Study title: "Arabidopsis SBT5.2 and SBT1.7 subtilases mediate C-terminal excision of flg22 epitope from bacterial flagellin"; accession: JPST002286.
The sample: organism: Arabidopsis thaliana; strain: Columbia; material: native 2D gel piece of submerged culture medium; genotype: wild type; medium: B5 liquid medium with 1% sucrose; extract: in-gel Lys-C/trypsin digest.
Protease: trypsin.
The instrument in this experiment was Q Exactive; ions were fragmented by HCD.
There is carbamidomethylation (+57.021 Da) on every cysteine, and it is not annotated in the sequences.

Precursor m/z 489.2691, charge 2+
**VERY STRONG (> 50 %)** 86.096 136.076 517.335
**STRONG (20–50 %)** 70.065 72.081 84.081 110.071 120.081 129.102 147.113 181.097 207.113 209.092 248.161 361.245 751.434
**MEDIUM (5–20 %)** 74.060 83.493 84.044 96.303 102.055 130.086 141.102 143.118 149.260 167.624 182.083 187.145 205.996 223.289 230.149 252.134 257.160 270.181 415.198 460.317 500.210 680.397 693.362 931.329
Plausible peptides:
1. EPAYGVLTK (0.99)
Modified residues: none
Molecular formula: C45H72N10O14
Monoisotopic mass: 976.5229 Da
Precursor mass error: +0.7 ppm
Share of listed intensity explained: 70%
Backbone bonds with an ion: 7 of 8
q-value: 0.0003
Observed mass: 976.524 Da
Residues whose order the peaks leave open: E1-P2
Assignments: {"136.076": "Imm-Y", "517.335": "y5", "86.096": "Imm-L/I", "209.092": "b2-H2O", "70.065": "Imm-P", "72.081": "Imm-V", "248.161": "y2", "361.245": "y3", "147.113": "y1", "751.434": "y7", "84.081": "Imm-K-NH3", "129.102": "y1-H2O", "130.086": "y1-NH3", "500.210": "b5-H2O", "680.397": "y6", "84.044": "Imm-E-H2O", "460.317": "y4", "74.060": "Imm-T", "270.181": "internal GVL", "230.149": "y2-H2O", "102.055": "a1"}